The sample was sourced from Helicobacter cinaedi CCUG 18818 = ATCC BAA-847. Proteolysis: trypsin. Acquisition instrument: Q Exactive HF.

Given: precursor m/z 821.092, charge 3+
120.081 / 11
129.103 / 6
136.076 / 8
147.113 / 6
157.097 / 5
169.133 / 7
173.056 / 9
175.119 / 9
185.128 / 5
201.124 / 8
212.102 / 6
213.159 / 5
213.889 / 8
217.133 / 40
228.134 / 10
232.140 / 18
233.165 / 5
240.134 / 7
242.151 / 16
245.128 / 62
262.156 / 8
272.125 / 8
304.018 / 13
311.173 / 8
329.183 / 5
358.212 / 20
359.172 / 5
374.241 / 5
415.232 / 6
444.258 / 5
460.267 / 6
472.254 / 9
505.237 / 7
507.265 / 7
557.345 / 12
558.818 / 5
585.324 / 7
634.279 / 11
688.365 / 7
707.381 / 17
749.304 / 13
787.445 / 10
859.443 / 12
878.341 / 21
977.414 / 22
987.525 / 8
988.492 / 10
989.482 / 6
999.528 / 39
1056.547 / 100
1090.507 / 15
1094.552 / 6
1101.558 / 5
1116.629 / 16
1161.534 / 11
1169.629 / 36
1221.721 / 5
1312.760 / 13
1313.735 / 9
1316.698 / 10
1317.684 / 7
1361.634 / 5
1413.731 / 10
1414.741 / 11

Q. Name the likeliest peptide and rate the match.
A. IQIQYNVAGLSLALVEDETGDGR, probability 99%

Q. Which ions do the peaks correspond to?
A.
175.119 → y1
232.140 → y2
505.237 → y5
634.279 → y6
749.304 → y7
878.341 → y8
977.414 → y9
1090.507 → y10
1161.534 → y11
242.151 → b2
987.525 → b9
1101.558 → y21-H2O^2
1169.629 → b11-H2O
228.134 → internal VAG
329.183 → internal AGLS
136.076 → imm(Y)

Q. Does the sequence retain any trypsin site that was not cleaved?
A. None.

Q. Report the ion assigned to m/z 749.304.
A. Peak at m/z 749.304, assigned y7: the last 7 residues (DETGDGR), charge 1+.